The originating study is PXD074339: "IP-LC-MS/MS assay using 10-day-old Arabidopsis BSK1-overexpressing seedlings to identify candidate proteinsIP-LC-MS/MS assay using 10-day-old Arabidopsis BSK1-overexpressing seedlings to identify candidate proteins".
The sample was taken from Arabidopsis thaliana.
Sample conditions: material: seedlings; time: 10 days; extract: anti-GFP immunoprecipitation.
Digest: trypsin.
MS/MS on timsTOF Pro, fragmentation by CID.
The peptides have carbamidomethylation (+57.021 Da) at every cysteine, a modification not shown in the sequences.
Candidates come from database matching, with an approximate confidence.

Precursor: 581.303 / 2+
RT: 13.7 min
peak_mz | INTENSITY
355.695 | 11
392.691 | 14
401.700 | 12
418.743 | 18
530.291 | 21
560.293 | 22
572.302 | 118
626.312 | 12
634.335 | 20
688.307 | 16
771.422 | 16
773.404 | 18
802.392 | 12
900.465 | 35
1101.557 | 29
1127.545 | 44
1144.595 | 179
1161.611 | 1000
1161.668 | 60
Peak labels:
634.34	y5
688.31	b5
900.47	b7 +LV
572.30	parent-H2O++
Peptide matches:
1) RFSHCLVSR (confidence 90%)
PTMs: only the fixed ones; Calculated mass: 1160.5873 Da; Share of listed intensity explained: 11%; Bond coverage: 3 of 8; Observed mass: 1160.591 Da